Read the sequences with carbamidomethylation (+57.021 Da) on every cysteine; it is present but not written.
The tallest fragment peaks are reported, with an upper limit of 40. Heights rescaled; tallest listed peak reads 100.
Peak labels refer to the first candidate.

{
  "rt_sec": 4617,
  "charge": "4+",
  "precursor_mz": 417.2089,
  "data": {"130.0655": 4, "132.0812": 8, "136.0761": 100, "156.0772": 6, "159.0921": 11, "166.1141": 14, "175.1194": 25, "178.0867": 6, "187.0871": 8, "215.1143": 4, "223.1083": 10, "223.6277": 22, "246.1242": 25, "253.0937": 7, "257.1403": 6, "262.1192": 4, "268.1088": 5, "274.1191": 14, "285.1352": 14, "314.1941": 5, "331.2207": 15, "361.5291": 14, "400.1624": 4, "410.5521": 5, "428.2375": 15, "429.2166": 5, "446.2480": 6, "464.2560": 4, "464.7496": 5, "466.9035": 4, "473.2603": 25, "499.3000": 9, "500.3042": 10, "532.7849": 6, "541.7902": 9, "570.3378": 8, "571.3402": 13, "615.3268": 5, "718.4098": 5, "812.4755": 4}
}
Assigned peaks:
| m/z | ion |
|---|---|
| 136.0761 | Imm-Y |
| 473.2603 | y(8)++ |
| 246.1242 | SW-CO internal |
| 175.1194 | y(1) |
| 223.6277 | y(3)++ |
| 428.2375 | y(3)-H2O |
| 331.2207 | y(2) |
| 285.1352 | FH internal |
| 274.1191 | SW internal |
| 361.5291 | y(9)+++ |
| 166.1141 | y(2)++ |
| 159.0921 | Imm-W |
| 223.1083 | a(2) |
| 541.7902 | y(9)++ |
| 253.0937 | HN(deam) internal |
| 446.2480 | y(3) |
| 532.7849 | y(9)-H2O++ |
| 257.1403 | FH-CO internal |
| 615.3268 | y(10)++ |
| 410.5521 | y(10)+++ |
| 314.1941 | y(2)-NH3 |
| 464.7496 | y(8)-NH3++ |
| 215.1143 | y(3)-NH3++ |
| 464.2560 | y(8)-H2O++ |
| 400.1624 | FHN(deam) internal |
| 812.4755 | y(7)-H2O |
Sequences that fit:
#1 YSWFHN(deam)GTLLDRR - 90%
Modified residues: deamidation on N6
Backbone bonds with an ion: 6 of 12
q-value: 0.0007
Taxon: Homo sapiens
Precursor neutral mass: 1664.806 Da
Order not fixed by the main ion series: Y1-W3, N6-L10

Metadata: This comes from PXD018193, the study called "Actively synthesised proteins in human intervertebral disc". The biological material was derived from Homo sapiens. Sample conditions: material: nucleus pulposus; treatment: ex vivo explant culture with heavy arginine and lysine in hypoxia (1% oxygen); time: 7 days; medium: arginine- and lysine-free alpha-MEM with 10% dialysed FBS, Arg6 and Lys4. Proteolysis: trypsin. The fragmentation method was HCD, and the measurements were made on Orbitrap Fusion Lumos.